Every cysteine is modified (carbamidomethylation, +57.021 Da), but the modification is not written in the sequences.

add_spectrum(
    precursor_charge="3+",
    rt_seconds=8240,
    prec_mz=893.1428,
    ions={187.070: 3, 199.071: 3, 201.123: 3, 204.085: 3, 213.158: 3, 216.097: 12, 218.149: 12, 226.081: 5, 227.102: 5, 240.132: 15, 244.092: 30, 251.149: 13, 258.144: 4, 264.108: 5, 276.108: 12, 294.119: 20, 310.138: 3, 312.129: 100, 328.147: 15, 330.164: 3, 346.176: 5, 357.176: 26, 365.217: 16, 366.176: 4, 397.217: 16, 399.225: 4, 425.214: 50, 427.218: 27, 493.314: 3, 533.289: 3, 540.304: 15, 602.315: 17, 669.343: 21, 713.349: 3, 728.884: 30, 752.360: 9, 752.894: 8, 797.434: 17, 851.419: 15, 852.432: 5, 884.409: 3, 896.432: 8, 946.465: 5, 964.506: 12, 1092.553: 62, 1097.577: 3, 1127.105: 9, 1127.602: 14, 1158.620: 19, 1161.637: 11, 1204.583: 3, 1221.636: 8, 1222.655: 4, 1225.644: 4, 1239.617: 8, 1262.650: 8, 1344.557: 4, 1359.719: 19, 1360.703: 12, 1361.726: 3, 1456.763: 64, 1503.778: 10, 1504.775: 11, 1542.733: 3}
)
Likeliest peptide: SSHLPTEVIEKPPAVPVSFEISDAK (0.99)
PTMs: none
Precursor mass error: +2.1 ppm
Bonds covered: 12 of 24
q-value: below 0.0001
Order not fixed by the main ion series: S1-H3, P5-E7, E10-K11, A14-V15, P16-V17, S18-E20, I21-D23, A24-K25
Fragment matches: int. DA (187.070), y2-NH3 (201.123), int. VI (213.158), y2 (218.149), int. HL (251.149), y5-H2O++ (258.144), b3-H2O (294.119), int. PTE-H2O (310.138), b3 (312.129), int. PTE (328.147), int. TEV (330.164), int. PPAV (365.217), a4 (397.217), b4 (425.214), int. PTEV (427.218), y5 (533.289), int. PTEVI (540.304), b11-H2O++ (602.315), int. PTEVIE (669.343), y14++ (728.884), b7 (752.360), b8 (851.419), y8 (896.432), b9 (964.506), y10 (1092.553), y21++ (1127.105), y21++ isotope (1127.602), b11 (1221.636), y12 (1262.650), y13 (1359.719), y14 (1456.763)

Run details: Species listed for the study: Macaca mulatta and Rattus norvegicus. The sample: material: dorsolateral prefrontal cortex; time: 25.3 years of age; age group: aged; extract: heat-stable fraction, total lysate (unenriched). Proteins were digested with trypsin. Instrument for these spectra: Q Exactive.